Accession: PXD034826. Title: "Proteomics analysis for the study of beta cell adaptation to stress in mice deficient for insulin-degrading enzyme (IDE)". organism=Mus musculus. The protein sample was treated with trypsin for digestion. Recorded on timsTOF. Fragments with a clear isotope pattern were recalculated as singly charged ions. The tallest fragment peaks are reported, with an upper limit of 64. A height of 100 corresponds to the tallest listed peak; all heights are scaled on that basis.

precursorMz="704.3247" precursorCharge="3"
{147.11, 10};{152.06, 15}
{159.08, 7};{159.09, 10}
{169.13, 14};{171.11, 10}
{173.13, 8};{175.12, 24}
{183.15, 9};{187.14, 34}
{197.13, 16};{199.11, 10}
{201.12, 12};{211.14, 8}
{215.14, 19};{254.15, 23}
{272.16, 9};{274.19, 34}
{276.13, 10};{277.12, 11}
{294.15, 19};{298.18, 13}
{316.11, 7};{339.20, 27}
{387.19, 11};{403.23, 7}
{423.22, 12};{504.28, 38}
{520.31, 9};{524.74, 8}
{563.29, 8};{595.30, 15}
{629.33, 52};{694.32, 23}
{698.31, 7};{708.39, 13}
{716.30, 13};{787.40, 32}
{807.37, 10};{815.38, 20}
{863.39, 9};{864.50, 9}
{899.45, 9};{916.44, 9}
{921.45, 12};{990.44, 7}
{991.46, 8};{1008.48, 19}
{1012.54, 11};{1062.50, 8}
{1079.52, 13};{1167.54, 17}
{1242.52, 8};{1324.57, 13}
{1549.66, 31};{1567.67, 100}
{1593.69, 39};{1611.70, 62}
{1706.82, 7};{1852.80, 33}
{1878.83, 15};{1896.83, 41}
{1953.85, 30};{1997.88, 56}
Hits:
- ITGLDPVEANFEGTPEEVR with a calcium ion in place of two protons (+37.947 Da); the site is not settled (good, 90%)
Protein match: Inactive pancreatic lipase-related protein 1 (Pnliprp1, Q5BKQ4); Protein positions: 190-208; Observed mass: 2109.952 Da
Annotated peaks: y14+ at 1611.70; y18+ at 1997.88; y5+ at 629.33; y17+ at 1896.83; y14-H2O+ at 1593.69; a2+ at 187.14; y2+ at 274.19; y7+ at 787.40; y1+ at 175.12; b3-H2O+ at 254.15; b2+ at 215.14; b2-H2O+ at 197.13; y17-H2O+ at 1878.83; b12+ at 1324.57; int(FE) at 277.12; int(TGLD) at 387.19; int(TP) at 199.11; int(GL) at 171.11; b8+ at 863.39; b3+ at 272.16; y8+ at 916.44; int(TG) at 159.08; y18-H2O++ at 990.44; y3+ at 403.23